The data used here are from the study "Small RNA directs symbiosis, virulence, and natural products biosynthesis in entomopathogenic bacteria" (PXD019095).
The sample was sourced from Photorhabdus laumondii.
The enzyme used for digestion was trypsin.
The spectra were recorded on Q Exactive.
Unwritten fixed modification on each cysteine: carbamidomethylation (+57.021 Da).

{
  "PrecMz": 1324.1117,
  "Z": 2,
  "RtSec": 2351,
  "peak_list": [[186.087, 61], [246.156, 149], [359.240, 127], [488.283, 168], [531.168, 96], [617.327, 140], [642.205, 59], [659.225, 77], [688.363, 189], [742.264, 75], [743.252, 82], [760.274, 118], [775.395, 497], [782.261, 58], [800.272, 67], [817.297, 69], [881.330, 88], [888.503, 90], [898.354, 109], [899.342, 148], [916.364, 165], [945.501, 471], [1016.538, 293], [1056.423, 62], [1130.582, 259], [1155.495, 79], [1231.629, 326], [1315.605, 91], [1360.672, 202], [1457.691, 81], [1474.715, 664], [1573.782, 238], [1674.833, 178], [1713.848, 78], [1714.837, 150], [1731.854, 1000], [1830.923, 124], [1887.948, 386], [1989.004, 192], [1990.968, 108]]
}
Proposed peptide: NADN[Deamidated]DQTGVGTVNETNAGLSAEELAR (85%); else N[Deamidated]ADNDQTGVGTVNETNAGLSAEELAR (10%)
The fragments leave the site open.
Mods: deamidation on N4
Chemical formula: C105H171N33O47
Calculated monoisotopic mass: 2646.2005 Da
Protein: Peptidoglycan-associated lipoprotein (pal, A0A6L9JI69)
Protein positions: 27-52
Protein's organism: Photorhabdus laumondii
Precursor neutral mass: 2646.209 Da
Order taken from the database: N1-A2, D3-D5, G18-L19, A25-R26
Assignments (top candidate):
y17 1731.854
y14 1474.715
y7 775.395
y9 945.501
y19 1887.948
y12 1231.629
y10 1016.538
y11 1130.582
y15 1573.782
y13 1360.672
y20 1989.004
y6 688.363
y16 1674.833
y4 488.283
b9 916.364
y17-NH3 1714.837
y2 246.156
b9-NH3 899.342
y5 617.327
y3 359.240
y18 1830.923
b7 760.274
b9-H2O 898.354
b5 531.168
prec-NH3 2+ 1315.605
b7-NH3 743.252
y14-NH3 1457.691
b12-H2O 1155.495
y17-H2O 1713.848
b6 659.225
b7-H2O 742.264
b8 817.297
b8-NH3 800.272
b11-H2O 1056.423
b2 186.087
b6-NH3 642.205